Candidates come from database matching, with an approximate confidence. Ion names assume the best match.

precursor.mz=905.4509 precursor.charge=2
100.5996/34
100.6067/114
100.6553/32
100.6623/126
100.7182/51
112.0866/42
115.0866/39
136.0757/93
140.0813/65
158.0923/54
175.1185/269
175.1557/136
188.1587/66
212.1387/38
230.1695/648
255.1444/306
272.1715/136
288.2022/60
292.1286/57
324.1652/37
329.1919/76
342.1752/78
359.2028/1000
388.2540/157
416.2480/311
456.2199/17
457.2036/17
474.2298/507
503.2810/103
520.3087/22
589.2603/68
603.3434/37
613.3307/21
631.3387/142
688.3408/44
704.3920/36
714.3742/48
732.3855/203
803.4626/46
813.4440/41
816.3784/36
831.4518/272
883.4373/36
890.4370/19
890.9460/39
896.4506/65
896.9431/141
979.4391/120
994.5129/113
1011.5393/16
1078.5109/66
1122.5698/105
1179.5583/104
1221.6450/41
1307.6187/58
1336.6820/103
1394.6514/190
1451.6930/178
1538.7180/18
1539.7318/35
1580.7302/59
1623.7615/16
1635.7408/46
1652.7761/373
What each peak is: 112.0866 is R-NH3 immonium | 136.0757 is Y immonium | 158.0923 is y1-NH3 | 175.1185 is y1 | 230.1695 is tag ion | 255.1444 is y2-NH3 | 272.1715 is y2 | 292.1286 is int YQ | 342.1752 is y3-NH3 | 359.2028 is y3 | 388.2540 is a1 | 416.2480 is b1 | 456.2199 is y4-H2O | 457.2036 is y4-NH3 | 474.2298 is y4 | 503.2810 is b2 | 589.2603 is y5 | 603.3434 is a3 | 613.3307 is b3-H2O | 631.3387 is b3 | 704.3920 is a4 | 714.3742 is b4-H2O | 732.3855 is b4 | 803.4626 is a5 | 813.4440 is b5-H2O | 816.3784 is y7 | 831.4518 is b5 | 896.4506 is precursor-H2O 2+ | 896.9431 is precursor-NH3 2+ | 979.4391 is y8 | 994.5129 is b6 | 1078.5109 is y9 | 1122.5698 is b7 | 1179.5583 is y10 | 1221.6450 is b8 | 1307.6187 is y11 | 1336.6820 is b9 | 1394.6514 is y12 | 1451.6930 is b10 | 1538.7180 is b11
Peptide call: [TMT6plex]-WSQTVYQVDDSPR
Certainty: confident
Close rivals: none in contention
PTMs: a TMT 6/10/11-plex tag on the N-terminus
Mass error: -1.3 ppm
Intensity explained: 79%
Bond coverage: 12 of 12
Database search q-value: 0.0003
Measured neutral mass: 1808.887 Da

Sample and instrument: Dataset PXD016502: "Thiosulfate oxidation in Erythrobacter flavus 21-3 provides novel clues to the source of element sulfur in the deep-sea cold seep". The sample material stems from Qipengyuania flava. Conditions of this sample: strain: 21-3; genome: CP032228; material: cells; genotype: wild type; medium: 2216E marine broth in artificial seawater. Proteolysis: trypsin. Spectra were recorded on Q Exactive Plus using HCD fragmentation.